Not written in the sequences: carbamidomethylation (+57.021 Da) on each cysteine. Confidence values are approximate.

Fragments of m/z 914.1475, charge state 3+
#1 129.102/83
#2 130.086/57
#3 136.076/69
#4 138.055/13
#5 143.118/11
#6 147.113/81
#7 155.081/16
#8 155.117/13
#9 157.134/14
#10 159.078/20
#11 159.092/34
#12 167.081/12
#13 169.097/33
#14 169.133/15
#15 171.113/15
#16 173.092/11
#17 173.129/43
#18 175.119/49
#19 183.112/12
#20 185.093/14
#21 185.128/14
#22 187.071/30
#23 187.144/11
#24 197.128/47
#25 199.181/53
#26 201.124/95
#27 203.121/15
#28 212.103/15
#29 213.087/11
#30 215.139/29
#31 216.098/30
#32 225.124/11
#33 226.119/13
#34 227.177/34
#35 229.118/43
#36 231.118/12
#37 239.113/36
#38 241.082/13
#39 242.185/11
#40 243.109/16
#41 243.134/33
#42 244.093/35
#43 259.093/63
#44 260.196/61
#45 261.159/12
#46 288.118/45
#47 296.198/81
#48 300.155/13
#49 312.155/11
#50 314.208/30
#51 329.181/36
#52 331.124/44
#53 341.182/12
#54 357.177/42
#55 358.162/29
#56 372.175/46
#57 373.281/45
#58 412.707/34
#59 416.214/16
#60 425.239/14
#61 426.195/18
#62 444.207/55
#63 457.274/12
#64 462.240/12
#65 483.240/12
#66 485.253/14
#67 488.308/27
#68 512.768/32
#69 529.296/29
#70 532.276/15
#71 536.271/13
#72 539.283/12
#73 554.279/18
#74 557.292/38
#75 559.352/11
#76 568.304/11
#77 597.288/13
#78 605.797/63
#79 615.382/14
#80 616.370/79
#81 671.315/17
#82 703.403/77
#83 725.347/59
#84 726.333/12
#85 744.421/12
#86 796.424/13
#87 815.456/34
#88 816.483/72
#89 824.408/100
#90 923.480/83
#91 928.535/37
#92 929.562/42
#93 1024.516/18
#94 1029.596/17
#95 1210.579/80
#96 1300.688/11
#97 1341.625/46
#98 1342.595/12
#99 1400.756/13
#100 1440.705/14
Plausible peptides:
  HTIMAGNVVTGEMVEELILSGADIIK 0.99
Matched intensity: 53% | Stretches of unproven order: H1-T2, I3-M4, G6-N7, G11-E12, E15-L17
Peak annotations:
- y1, 147.113
- y2, 260.196
- y3, 373.281
- y3^2, 187.144
- y4, 488.308
- y5, 559.352
- y6, 616.370
- y7, 703.403
- y8, 816.483
- y9, 929.562
- b2, 239.113
- b4, 483.240
- b5, 554.279
- b7, 725.347
- b8, 824.408
- b8^2, 412.707
- b9, 923.480
- b9^2, 462.240
- b10, 1024.516
- b10^2, 512.768
- b12, 1210.579
- b12^2, 605.797
- b13, 1341.625
- b13^2, 671.315
- b14, 1440.705
- y1-18, 129.102
- y1-17, 130.086
- y2-18, 242.185
- b5-18, 536.271
- b11-18^2, 532.276
- b12-17^2, 597.288
- internal-SGA, 216.098
- internal-AGN, 243.109
- internal-GAD, 244.093
- internal-TGE, 288.118
- internal-ADI, 300.155
- internal-LSGA, 329.181
- internal-SGAD, 331.124
- internal-GADI, 357.177
- internal-VEE, 358.162
- internal-EEL, 372.175
Looks chimeric with: LSLLEELTLAENQLLK [z=2] - b2 201.124, b3 314.208, y5 615.382, y6 744.421, y9 1029.596, y12 1400.756

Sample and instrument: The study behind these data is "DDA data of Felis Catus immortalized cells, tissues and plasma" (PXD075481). The origin of the sample is Felis catus. Conditions of this sample: material: brain tissue; health: healthy. The enzyme used for digestion was trypsin. Tandem mass spectra were obtained on Q Exactive HF by means of HCD fragmentation.